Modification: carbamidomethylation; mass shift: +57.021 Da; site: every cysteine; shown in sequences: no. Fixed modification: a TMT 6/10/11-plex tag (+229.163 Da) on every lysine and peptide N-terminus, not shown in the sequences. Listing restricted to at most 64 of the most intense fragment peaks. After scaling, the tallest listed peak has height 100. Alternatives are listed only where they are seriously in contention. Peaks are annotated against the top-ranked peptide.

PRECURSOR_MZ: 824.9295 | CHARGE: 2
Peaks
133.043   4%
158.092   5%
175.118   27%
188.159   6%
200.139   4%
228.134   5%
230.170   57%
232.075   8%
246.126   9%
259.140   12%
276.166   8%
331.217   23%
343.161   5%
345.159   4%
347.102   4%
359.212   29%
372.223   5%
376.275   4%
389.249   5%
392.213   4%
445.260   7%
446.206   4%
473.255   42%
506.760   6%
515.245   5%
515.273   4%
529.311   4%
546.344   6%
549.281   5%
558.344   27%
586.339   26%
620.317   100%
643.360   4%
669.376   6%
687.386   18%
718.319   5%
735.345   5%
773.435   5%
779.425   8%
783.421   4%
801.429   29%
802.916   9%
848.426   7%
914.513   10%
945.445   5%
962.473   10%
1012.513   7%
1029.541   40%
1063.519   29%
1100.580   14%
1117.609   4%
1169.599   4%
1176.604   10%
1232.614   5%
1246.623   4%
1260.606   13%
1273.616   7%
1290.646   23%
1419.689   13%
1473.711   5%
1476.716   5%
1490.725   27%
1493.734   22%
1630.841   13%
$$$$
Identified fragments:
y1+ 175.118
y2+ 276.166
y3+ 389.249
y4+ 549.281
y5+ 620.317
y6+ 735.345
y7+ 848.426
y8+ 962.473
y9+ 1063.519
y10+ 1176.604
y11+ 1290.646
b1+ 359.212
b2+ 473.255
b3+ 586.339
b4+ 687.386
b5+ 801.429
b6+ 914.513
b7+ 1029.541
b8+ 1100.580
b9+ 1260.606
y1-NH3+ 158.092
y2-NH3+ 259.140
y3-NH3+ 372.223
y6-NH3+ 718.319
y8-NH3+ 945.445
y11-NH3+ 1273.616
b4-H2O+ 669.376
b5-H2O+ 783.421
b7-NH3+ 1012.513
a1+ 331.217
a2+ 445.260
a3+ 558.344
a5+ 773.435
a9+ 1232.614
int NI-CO 200.139
int NI 228.134
int AC 232.075
int NLD 343.161
int ACI 345.159
int DAC 347.102
int ACIT 446.206
C(cam) immonium 133.043
cleaved tag 230.170
Sequence: ENITNLDACITR
Match confidence: confident
PTMs: only the fixed ones
Chemical formula: C65[13C]4H118N19[15N]O24S
Error: -0.5 ppm
Bonds covered: 11 of 11
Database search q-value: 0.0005
Measured neutral mass: 1647.844 Da

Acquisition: The digestion used trypsin. The experiment used Orbitrap Fusion Lumos as its mass spectrometer.